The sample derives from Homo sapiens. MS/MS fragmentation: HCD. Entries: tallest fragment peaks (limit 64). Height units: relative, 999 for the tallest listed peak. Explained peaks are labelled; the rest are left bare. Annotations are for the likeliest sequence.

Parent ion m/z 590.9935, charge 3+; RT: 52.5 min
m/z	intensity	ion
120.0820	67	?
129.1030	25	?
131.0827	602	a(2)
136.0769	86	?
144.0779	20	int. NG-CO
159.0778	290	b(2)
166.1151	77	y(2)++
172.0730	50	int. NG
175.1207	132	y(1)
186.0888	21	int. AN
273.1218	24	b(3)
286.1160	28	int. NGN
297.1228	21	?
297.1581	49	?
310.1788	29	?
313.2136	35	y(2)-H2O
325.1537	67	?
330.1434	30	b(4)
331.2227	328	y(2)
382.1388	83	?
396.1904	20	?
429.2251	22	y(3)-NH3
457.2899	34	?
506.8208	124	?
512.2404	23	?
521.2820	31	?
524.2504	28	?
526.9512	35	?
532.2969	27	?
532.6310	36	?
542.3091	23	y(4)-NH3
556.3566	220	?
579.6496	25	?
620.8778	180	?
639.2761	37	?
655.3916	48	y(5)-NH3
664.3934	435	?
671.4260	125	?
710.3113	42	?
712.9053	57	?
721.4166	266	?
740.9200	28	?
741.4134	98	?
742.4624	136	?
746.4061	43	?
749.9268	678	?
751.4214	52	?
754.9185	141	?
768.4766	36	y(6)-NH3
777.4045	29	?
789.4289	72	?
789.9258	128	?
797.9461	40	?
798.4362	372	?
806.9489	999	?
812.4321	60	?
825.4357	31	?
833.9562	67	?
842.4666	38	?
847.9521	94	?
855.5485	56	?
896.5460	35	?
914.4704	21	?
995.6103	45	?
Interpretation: SANGNSEVVKLLLDRR (90%)
Chemical formula: C74H131N25O25; Calculated mass: 1769.9748 Da; Precursor error: -9.1 ppm; Matched intensity: 25%; Stretches of unproven order: S1-A2, N5-D14